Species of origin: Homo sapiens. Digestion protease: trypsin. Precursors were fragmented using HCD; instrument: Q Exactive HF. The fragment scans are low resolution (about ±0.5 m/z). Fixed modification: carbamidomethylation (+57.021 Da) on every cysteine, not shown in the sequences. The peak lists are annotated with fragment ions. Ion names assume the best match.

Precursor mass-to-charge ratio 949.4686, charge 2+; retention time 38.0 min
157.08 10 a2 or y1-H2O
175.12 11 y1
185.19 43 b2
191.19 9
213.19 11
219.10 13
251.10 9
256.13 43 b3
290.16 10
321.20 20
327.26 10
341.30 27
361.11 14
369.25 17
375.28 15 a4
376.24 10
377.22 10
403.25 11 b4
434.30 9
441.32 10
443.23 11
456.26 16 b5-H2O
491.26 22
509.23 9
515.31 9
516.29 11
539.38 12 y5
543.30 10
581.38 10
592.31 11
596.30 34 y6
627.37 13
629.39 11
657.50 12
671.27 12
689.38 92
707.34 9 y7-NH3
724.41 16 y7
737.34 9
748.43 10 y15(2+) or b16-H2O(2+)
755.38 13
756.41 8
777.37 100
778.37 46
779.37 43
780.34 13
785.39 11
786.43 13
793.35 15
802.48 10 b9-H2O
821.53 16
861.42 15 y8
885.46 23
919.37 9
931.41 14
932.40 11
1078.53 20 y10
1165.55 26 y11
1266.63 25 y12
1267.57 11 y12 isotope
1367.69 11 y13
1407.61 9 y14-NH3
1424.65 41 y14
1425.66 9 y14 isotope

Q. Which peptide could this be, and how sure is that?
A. LAAFAGTTSGCHQGPGPLR [secure, 99%]

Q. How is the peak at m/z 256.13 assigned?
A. mz=256.13; ion=b3; description=the first 3 residues (LAA), charge 1+

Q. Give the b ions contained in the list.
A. b2, b3 and b4.

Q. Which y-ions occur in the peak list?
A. y1, y5, y6, y7, y8, y10, y11, y12, y13 and y14.